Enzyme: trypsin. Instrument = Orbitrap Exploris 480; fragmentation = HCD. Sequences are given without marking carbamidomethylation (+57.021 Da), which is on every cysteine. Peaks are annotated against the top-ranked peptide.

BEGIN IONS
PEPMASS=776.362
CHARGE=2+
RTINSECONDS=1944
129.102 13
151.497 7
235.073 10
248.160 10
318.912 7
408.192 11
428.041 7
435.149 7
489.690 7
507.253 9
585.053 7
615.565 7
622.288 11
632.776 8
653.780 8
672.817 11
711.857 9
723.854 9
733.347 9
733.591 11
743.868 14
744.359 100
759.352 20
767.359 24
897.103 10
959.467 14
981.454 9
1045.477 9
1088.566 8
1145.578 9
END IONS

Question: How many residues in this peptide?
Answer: Peptide length = 13 residues.

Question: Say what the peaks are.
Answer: 248.160 is y2+ +TK, 408.192 is y3+ +C, 507.253 is y4+ +V, 622.288 is y5+ +D, 759.352 is y6+ +H, 959.467 is y8+ +TV, 235.073 is b2+ +SM(ox), 1045.477 is b9+, 129.102 is y1-H2O+, 723.854 is y12-H2O++, 744.359 is p-CH4SO++, 767.359 is p-H2O++

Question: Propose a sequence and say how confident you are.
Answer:
* SM(ox)TEKTVHDVCTK - 99%